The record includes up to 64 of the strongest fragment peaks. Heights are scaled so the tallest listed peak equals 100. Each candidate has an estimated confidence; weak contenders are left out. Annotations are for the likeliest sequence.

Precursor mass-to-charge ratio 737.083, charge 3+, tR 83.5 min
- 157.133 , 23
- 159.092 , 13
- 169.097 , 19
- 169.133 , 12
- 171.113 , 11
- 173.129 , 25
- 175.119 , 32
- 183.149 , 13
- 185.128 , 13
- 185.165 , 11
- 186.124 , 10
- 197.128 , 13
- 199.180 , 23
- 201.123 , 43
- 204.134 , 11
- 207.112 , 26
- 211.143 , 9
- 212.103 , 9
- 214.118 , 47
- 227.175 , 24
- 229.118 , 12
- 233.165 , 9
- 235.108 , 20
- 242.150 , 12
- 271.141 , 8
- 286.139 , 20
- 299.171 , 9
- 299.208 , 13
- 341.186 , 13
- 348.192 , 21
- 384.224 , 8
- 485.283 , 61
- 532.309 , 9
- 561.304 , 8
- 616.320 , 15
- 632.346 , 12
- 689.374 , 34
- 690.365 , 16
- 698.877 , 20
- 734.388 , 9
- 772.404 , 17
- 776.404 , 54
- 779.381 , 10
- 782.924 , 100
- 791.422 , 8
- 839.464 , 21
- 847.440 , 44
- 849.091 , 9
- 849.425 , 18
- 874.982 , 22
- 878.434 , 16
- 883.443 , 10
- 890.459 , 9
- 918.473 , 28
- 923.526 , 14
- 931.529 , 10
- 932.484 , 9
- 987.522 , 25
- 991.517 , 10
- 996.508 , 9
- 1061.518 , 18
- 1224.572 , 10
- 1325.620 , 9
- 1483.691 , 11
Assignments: y15^2 = 782.924 | y6 = 689.374 | y1 = 175.119 | a2 = 207.112 | y17^2 = 874.982 | y16^2 = 839.464 | b3 = 348.192 | b2 = 235.108 | y13^2 = 698.877 | y13-NH3^2 = 690.365 | y18^2 = 931.529 | b5 = 532.309 | y14^2 = 734.388
Candidates, best first:
- SFLLALPAPLVTPEASAEARR, 90%
PTMs: none | Chemical formula: C100H165N27O29 | Calculated mass: 2208.2267 Da | Explained intensity: 28% | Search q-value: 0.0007 | Taxon: Homo sapiens | Precursor neutral mass: 2208.227 Da

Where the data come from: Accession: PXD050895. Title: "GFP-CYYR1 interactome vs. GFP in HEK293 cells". Sampled organism(s): Homo sapiens. Conditions of this sample: strain: HEK293; material: cell lysate; extract: GFP-Trap affinity pull-down. Cleaved with trypsin. Setup: Q Exactive HF-X, HCD.